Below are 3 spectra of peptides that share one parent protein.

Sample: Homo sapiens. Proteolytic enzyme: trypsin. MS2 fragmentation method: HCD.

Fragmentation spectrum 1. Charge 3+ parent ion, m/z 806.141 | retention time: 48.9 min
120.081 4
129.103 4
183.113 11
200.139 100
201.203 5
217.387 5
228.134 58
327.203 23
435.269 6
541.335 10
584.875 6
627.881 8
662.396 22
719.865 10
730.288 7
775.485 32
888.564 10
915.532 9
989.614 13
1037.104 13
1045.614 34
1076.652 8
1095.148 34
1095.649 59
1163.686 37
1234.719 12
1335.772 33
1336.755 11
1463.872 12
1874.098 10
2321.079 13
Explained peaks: a2+ at 200.139 | y19++ isotope at 1095.649 | b2+ at 228.134 | y10+ at 1163.686 | y18++ at 1045.614 | y19++ at 1095.148 | y12+ at 1335.772 | y6+ at 775.485 | b3+ at 327.203 | y5+ at 662.396 | y18-NH3++ at 1037.104 | y8+ at 989.614 | y13+ at 1463.872 | y11+ at 1234.719 | y7+ at 888.564 | b9++ at 541.335 | y16++ at 915.532 | y9+ at 1076.652 | y3+ at 435.269 | immonium F at 120.081
Top hit: NIVFLKTHKTASSTLLNILFR
Conf.: confident
Also possible: none close

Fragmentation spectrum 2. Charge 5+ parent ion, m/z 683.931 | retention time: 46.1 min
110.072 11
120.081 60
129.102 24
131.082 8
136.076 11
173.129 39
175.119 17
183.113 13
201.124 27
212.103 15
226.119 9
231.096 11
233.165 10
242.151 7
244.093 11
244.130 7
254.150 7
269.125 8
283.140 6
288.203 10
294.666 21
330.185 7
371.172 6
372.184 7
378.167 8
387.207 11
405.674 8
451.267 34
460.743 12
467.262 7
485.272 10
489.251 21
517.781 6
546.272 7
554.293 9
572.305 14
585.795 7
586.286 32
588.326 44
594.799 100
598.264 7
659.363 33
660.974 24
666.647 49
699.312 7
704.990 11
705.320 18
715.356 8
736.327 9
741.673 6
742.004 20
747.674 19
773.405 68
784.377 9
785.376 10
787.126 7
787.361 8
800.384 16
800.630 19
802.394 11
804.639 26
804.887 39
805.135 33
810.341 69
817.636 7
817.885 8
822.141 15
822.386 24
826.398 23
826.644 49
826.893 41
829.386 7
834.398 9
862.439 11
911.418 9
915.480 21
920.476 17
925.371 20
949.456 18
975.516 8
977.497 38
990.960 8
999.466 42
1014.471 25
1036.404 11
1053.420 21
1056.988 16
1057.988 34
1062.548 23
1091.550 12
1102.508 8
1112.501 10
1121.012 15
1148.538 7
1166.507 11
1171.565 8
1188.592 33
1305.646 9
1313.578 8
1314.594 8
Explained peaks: y10++ at 594.799 | int PDRYYD at 810.341 | y6+ at 773.405 | immonium F at 120.081 | y16+++ at 666.647 | y4+ at 588.326 | y16++ at 999.466 | a2+ at 173.129 | y8+ at 977.497 | y3+ at 451.267 | y5+ at 659.363 | y10+ at 1188.592 | y10-NH3++ at 586.286 | b2+ at 201.124 | b10+ at 1062.548 | y8++ at 489.251 | y4++ at 294.666 | b9+ at 915.480 | y18+++ at 747.674 | y17+++ isotope at 705.320 | y1+ at 175.119 | y7+ at 920.476 | y17++ at 1056.988 | int PN at 212.103 | y18++ at 1121.012 | b6+ at 572.305 | b2-H2O+ at 183.113 | y7++ at 460.743 | int TE at 231.096 | immonium Y at 136.076 | y6++ at 387.207 | immonium H at 110.072 | y17+++ at 704.990 | int QD at 244.093 | y2+ at 288.203 | y18-NH3++ at 1112.501 | y19+++ at 785.376 | b6-H2O+ at 554.293 | y20+++ at 834.398 | y10-NH3+ at 1171.565 | y16-NH3++ at 990.960 | int TEF at 378.167 | int PNG at 269.125 | int DRYY at 598.264 | int DK at 244.130 | int LQ at 242.151 | y5++ at 330.185 | y9++ at 546.272 | b3-H2O+ at 254.150
Top hit: LSAGDKLTEFLQDPDRYYDPNGFNAHYLR
Conf.: confident
Also possible: none close

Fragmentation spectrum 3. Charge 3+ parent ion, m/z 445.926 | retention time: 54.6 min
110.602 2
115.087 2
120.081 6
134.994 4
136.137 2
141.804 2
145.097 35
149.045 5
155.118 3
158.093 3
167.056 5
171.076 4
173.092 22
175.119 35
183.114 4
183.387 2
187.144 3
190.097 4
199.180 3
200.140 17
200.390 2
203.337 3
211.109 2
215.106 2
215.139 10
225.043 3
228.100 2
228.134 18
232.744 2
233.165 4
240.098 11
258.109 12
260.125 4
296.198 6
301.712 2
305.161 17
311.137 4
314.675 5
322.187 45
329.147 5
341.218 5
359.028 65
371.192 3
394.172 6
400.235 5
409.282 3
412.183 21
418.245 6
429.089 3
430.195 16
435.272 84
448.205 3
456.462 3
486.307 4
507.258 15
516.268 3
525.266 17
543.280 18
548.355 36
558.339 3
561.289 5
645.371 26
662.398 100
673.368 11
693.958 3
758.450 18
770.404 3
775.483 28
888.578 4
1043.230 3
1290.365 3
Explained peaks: y5+ at 662.398 | y3+ at 435.272 | y2+ at 322.187 | y4+ at 548.355 | a2+ at 145.097 | y1+ at 175.119 | y6+ at 775.483 | y5-NH3+ at 645.371 | b2+ at 173.092 | int LN at 228.134 | b6-H2O+ at 543.280 | y6-NH3+ at 758.450 | y2-NH3+ at 305.161 | int LN-CO at 200.140 | b5-H2O+ at 430.195 | int TL at 215.139 | immonium F at 120.081 | y3-NH3+ at 418.245 | int LLN at 341.218 | b6+ at 561.289 | b4-H2O+ at 329.147 | b3+ at 260.125 | y8-H2O++ at 486.307 | int TL-CO at 187.144 | b5+ at 448.205 | b8-H2O+ at 770.404 | y1-NH3+ at 158.093
Top hit: TASSTLLNILFR
Conf.: confident
Also possible: none close

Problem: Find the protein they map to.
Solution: Galactosylceramide sulfotransferase (GAL3ST1, Q99999).

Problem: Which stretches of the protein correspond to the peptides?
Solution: NIVFLKTHKTASSTLLNILFR (77-97), TASSTLLNILFR (86-97), LSAGDKLTEFLQDPDRYYDPNGFNAHYLR (187-215).

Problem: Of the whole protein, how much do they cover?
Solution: covered=50; length=423 residues; coverage=12%